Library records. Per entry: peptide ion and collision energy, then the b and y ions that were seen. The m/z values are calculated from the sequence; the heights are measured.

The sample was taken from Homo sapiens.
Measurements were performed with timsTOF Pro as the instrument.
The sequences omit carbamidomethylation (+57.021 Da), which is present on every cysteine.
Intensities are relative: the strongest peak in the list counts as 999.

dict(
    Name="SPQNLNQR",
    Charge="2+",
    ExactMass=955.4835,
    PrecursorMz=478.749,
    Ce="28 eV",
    msms={530.305: (999, "y4"), 417.220: (947, "y3"), 644.347: (947, "y5"), 772.406: (391, "y6"), 869.459: (237, "y7")}
)

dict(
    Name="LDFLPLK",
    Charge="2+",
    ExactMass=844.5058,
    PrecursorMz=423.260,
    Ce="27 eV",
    msms={376.187: (999, "b3"), 617.402: (967, "y5"), 470.334: (817, "y4"), 357.250: (809, "y3"), 732.429: (500, "y6")}
)

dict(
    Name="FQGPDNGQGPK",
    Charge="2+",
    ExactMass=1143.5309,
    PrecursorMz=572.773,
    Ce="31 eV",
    msms={869.411: (999, "y9"), 715.337: (743, "y7"), 301.187: (643, "y3"), 600.310: (531, "y6"), 812.390: (512, "y8"), 276.134: (493, "b2"), 429.246: (493, "y4"), 486.267: (468, "y5")}
)

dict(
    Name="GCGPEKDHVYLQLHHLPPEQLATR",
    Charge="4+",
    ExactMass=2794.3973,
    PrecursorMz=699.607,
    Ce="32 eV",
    msms={407.725: (999, "y7++"), 456.251: (849, "y8++"), 958.031: (638, "y16++"), 911.495: (594, "y8"), 717.389: (583, "y6"), 942.962: (533, "b16++"), 441.182: (516, "b8++"), 572.248: (516, "b10++"), 886.420: (488, "b15++"), 692.819: (422, "b12++"), 628.790: (411, "b11++"), 749.361: (411, "b13++"), 1024.579: (366, "y9"), 588.346: (344, "y5"), 275.081: (311, "b3"), 814.442: (294, "y7"), 817.891: (278, "b14++"), 881.357: (272, "b8"), 460.288: (128, "y4"), 1143.489: (128, "b10"), 1161.637: (128, "y10")}
)

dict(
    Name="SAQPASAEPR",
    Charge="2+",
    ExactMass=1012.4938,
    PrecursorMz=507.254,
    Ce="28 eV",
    msms={727.373: (999, "y7"), 630.321: (562, "y6"), 472.251: (489, "y4"), 559.283: (373, "y5"), 855.432: (326, "y8")}
)

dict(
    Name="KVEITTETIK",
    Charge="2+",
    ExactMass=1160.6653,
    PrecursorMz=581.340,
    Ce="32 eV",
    msms={934.509: (999, "y8"), 490.287: (895, "y4"), 692.383: (656, "y6"), 1033.578: (552, "y9"), 260.197: (510, "y2"), 672.393: (501, "b6"), 805.467: (372, "y7"), 801.435: (313, "b7"), 1015.567: (263, "b9"), 470.297: (251, "b4"), 902.483: (247, "b8"), 591.335: (226, "y5"), 357.213: (142, "b3")}
)

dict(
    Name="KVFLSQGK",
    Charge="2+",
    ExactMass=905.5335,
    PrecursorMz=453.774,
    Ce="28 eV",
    msms={375.239: (999, "b3"), 419.225: (804, "y4"), 679.377: (769, "y6"), 532.309: (734, "y5"), 778.446: (592, "y7")}
)

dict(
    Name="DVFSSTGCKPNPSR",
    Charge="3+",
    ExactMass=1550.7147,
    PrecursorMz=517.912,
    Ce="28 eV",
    msms={458.227: (999, "y8++"), 508.751: (846, "y9++"), 215.103: (835, "b2"), 595.783: (813, "y11++"), 491.719: (780, "b9++"), 1016.494: (764, "y9"), 570.299: (693, "y5"), 689.309: (666, "b13++"), 669.317: (611, "y12++"), 359.204: (508, "y3"), 473.247: (508, "y4"), 698.394: (486, "y6"), 552.267: (475, "y10++"), 1103.526: (415, "y10"), 1190.558: (300, "y11"), 915.447: (224, "y8"), 858.425: (218, "y7")}
)

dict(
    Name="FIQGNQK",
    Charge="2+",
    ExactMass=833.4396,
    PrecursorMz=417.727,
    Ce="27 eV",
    msms={574.294: (999, "y5"), 446.236: (906, "y4"), 446.240: (779, "b4"), 389.214: (542, "y3"), 687.378: (542, "y6")}
)

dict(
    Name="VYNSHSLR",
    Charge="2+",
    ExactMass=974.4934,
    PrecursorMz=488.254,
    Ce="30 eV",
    msms={713.369: (999, "y6"), 375.235: (440, "y3"), 599.326: (272, "y5"), 876.432: (237, "y7"), 512.294: (140, "y4"), 601.273: (132, "b5")}
)

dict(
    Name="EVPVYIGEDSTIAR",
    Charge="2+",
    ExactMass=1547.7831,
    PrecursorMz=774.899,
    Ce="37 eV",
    msms={848.411: (999, "y8"), 662.347: (631, "y6"), 229.118: (478, "b2"), 701.387: (449, "b6"), 791.389: (354, "y7"), 961.495: (339, "y9"), 588.303: (315, "b5"), 1223.627: (306, "y11"), 1124.558: (291, "y10"), 1320.679: (186, "y12"), 547.320: (124, "y5"), 460.288: (62, "y4"), 758.408: (43, "b7")}
)